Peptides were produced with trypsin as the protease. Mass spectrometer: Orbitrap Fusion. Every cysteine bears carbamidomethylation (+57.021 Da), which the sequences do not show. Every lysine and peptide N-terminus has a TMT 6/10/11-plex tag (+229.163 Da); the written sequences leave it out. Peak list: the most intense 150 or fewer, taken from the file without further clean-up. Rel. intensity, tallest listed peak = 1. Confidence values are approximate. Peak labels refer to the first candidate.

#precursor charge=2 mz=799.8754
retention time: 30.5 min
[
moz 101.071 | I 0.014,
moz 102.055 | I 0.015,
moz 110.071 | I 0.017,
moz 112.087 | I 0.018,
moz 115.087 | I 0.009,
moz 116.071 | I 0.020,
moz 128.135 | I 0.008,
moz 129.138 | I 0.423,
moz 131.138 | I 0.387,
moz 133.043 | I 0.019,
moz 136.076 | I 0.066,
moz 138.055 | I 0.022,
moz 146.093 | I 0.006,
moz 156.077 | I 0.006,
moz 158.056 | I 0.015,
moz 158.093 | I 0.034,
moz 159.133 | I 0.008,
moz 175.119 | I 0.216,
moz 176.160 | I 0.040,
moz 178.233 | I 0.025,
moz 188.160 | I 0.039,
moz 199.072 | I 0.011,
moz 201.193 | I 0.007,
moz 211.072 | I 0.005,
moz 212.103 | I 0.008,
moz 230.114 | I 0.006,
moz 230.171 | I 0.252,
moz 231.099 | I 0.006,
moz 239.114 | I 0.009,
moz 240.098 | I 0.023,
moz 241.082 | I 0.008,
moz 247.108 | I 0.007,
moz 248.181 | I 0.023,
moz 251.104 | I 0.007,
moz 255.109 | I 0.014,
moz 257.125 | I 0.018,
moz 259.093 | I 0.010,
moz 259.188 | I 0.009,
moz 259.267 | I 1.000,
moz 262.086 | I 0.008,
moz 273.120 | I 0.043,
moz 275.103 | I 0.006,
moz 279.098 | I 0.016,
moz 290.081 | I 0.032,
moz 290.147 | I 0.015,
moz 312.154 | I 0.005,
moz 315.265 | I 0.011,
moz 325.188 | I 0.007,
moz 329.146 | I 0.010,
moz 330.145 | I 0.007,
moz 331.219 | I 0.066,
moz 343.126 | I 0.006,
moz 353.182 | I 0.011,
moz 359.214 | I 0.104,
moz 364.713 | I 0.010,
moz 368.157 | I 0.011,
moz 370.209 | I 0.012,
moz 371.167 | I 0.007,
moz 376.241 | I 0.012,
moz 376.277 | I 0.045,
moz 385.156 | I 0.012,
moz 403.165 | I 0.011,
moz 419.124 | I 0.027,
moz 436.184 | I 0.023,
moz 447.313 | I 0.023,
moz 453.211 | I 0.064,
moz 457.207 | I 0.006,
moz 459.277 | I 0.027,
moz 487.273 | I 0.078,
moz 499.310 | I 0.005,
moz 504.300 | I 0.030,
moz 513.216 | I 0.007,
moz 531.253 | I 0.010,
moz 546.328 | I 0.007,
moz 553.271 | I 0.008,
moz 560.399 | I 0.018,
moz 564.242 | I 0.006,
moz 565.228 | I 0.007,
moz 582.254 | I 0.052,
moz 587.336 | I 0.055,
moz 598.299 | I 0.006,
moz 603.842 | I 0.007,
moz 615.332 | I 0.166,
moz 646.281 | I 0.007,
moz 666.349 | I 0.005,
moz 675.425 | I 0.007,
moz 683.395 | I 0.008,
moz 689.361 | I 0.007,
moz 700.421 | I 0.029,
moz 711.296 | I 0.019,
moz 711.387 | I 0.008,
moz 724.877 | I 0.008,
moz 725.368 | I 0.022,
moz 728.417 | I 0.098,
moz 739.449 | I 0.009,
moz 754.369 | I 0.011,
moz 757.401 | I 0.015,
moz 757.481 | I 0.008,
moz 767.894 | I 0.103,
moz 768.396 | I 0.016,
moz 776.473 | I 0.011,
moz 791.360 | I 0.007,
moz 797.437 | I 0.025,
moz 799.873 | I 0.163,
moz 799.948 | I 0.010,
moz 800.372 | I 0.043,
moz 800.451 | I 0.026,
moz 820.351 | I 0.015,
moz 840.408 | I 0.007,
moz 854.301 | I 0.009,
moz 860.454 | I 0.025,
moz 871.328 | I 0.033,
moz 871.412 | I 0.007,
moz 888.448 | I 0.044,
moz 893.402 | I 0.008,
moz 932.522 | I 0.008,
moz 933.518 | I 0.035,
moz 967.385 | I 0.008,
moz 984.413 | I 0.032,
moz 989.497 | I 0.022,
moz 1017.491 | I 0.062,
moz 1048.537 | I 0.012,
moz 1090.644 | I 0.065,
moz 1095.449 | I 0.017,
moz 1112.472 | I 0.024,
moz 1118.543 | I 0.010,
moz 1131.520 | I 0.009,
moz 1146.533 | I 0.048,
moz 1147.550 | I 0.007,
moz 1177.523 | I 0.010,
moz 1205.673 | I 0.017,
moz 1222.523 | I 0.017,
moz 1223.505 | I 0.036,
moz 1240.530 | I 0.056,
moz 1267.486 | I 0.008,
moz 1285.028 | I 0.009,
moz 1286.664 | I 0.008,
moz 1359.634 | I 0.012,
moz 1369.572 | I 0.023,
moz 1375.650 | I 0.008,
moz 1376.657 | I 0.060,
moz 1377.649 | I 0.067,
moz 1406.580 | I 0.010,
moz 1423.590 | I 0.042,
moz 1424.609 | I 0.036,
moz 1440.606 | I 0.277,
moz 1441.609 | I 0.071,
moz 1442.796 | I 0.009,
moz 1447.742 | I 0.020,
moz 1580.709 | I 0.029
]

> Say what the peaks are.
y1 +R (175.119) | y2 +D (290.147) | y3 +Y (453.211) | y4 +E (582.254) | y5 +E (711.296) | y6 +C (871.328) | y7 +L (984.413) | y8 +Q (1112.472) | y9 +Q (1240.530) | b1 +E (359.214) | b2 +Q (487.273) | b3 +Q (615.332) | b4 +L (728.417) | b5 +C (888.448) | b6 +E (1017.491) | b7 +E (1146.533) | y1-NH3 (158.093) | y2-NH3 (273.120) | y3-NH3 (436.184) | y4-H2O (564.242) | y4-NH3 (565.228) | y6-NH3 (854.301) | y7-NH3 (967.385) | y8-NH3 (1095.449) | y9-H2O (1222.523) | y9-NH3 (1223.505) | b3-NH3 (598.299) | b4-NH3 (711.387) | a1 (331.219) | a2 (459.277) | a3 (587.336) | a4 (700.421) | a5 (860.454) | a6 (989.497) | a7 (1118.543) | prec-NH3²⁺ (791.360) | prec²⁺ (799.873) | internal-QQL (370.209) | internal-LCE-H2O (385.156) | internal-LCE (403.165) | internal-CEE (419.124) | Q immonium (101.071) | E immonium (102.055) | R-NH3 immonium (112.087) | C(cam) immonium (133.043) | Y immonium (136.076) | intact tag (230.171) | reporter (128.135) | reporter (129.138) | reporter (131.138) | prec²⁺ isotope (800.372)

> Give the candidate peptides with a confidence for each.
EQQLCEEYDR (90%)

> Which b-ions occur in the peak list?
b1, b2, b3, b4, b5, b6 and b7.

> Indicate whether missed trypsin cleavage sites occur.
Missed sites: 0.

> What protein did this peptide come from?
General stress protein 14 (ywrO, P80871), residues 50 to 59.